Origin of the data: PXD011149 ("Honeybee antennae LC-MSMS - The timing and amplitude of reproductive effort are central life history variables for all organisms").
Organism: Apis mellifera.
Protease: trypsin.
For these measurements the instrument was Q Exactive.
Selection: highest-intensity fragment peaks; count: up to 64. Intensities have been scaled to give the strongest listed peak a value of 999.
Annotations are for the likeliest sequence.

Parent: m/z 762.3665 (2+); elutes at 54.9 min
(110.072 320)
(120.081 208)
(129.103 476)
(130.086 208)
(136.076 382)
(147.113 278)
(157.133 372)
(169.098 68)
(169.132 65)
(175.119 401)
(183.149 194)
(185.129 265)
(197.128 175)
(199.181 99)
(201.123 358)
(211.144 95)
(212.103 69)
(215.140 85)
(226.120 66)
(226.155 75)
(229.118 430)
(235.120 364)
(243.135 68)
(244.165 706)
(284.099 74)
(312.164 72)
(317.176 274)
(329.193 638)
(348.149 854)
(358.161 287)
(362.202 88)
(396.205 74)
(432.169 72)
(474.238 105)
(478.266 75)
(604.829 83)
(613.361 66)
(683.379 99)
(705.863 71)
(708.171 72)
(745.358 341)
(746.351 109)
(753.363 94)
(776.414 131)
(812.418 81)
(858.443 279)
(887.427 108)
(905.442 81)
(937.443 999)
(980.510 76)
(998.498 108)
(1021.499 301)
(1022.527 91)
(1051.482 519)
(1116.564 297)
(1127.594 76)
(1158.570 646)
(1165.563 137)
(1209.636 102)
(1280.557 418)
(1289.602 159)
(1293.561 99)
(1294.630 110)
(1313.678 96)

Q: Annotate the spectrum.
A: 175.119 -> y(1)+ | 329.193 -> y(3)+ | 745.358 -> y(7)+ | 858.443 -> y(8)+ | 1021.499 -> y(9)+ | 1158.570 -> y(10)+ | 1289.602 -> y(11)+ | 235.120 -> b(2)+ | 312.164 -> y(3)-NH3+ | 348.149 -> b(3)-H2O+ | 753.363 -> parent-H2O++ | 432.169 -> internal MHY | 110.072 -> imm(H) | 120.081 -> imm(F) | 136.076 -> imm(Y)

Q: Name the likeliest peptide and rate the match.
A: HPMHYLPFGDGPR
ID confidence: 99%
Other possibilities: none in contention

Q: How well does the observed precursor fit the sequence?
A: A theoretical m/z of 762.3643 puts the error at +2.9 ppm.

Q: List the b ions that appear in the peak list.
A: b2.

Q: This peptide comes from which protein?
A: LOW QUALITY PROTEIN: uncharacterized protein LOC412936 (LOC412936, A0A7M7MT23), residues 1431 to 1443 (shared; other genes: 3).